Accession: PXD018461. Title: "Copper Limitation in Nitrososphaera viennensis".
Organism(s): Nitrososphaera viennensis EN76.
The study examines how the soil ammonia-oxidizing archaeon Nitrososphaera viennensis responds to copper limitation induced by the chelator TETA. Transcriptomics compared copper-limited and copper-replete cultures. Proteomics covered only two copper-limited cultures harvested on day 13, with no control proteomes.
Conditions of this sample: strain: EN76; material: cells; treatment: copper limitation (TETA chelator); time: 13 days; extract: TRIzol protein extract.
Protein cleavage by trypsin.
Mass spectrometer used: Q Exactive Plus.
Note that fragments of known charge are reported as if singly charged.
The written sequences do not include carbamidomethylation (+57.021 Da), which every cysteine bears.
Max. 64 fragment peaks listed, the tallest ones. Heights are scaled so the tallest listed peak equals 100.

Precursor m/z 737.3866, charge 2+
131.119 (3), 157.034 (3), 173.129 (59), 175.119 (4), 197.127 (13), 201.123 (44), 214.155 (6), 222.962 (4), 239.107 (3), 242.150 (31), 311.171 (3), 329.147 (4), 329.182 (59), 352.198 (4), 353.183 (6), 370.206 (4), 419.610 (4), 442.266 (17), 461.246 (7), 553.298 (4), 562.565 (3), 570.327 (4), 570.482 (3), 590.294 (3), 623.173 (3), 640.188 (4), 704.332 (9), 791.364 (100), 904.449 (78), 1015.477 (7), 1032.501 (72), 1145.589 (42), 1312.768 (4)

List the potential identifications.
#1 SLQLQISNEANTR, 99%

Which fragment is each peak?
a2 at 173.13; y1 at 175.12; b2 at 201.12; internal LQ-CO at 214.16; internal LQ at 242.15; b3-H2O at 311.17; b3 at 329.18; internal QLQ at 370.21; b4 at 442.27; y4 at 461.25; b5-NH3 at 553.30; b5 at 570.33; y5 at 590.29; y6 at 704.33; y7 at 791.36; y8 at 904.45; y9-NH3 at 1015.48; y9 at 1032.50; y10 at 1145.59

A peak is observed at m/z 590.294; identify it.
Identity of m/z 590.294: y5 - the last 5 residues (EANTR), charge 1+.

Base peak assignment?
Peak m/z 791.364 -> y7: the last 7 residues (SNEANTR), charge 1+.

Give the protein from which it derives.
RPA-like protein (NVIE_024700, A0A060HJJ6), residues 217 to 229.